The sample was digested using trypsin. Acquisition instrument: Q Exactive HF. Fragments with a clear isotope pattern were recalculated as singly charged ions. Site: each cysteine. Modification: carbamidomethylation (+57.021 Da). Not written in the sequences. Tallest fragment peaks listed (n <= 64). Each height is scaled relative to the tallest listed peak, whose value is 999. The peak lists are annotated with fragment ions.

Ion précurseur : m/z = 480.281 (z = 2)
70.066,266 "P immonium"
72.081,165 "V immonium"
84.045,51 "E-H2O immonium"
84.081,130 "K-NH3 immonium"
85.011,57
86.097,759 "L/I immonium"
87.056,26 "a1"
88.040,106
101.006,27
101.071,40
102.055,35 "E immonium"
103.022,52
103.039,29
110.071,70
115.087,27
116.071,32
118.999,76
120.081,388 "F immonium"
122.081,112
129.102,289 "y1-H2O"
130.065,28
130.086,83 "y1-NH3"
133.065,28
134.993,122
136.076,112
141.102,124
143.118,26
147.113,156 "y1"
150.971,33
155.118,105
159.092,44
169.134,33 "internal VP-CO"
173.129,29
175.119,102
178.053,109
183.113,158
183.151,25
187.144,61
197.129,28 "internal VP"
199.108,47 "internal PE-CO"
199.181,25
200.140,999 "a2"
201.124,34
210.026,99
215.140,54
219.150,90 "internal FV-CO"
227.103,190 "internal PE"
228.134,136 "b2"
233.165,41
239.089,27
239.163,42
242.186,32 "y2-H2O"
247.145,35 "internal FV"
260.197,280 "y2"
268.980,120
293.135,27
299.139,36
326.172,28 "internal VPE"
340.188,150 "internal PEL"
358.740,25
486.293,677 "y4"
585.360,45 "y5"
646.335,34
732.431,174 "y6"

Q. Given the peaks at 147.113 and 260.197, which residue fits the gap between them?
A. Gap 113.084: leucine or isoleucine (L/I), residue mass 113.084.

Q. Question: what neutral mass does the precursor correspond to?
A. 958.547 Da, where the mass equals 2 times (m/z − 1.00728).

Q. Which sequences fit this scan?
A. NIFVPELK - 99%

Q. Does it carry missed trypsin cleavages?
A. Missed cleavages: none.

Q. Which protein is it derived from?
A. ISWI one complex protein 2 (IOC2, Q12072, Saccharomyces cerevisiae), residues 668 to 675.

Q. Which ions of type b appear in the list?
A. b2.

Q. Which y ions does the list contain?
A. y1, y2, y4, y5 and y6.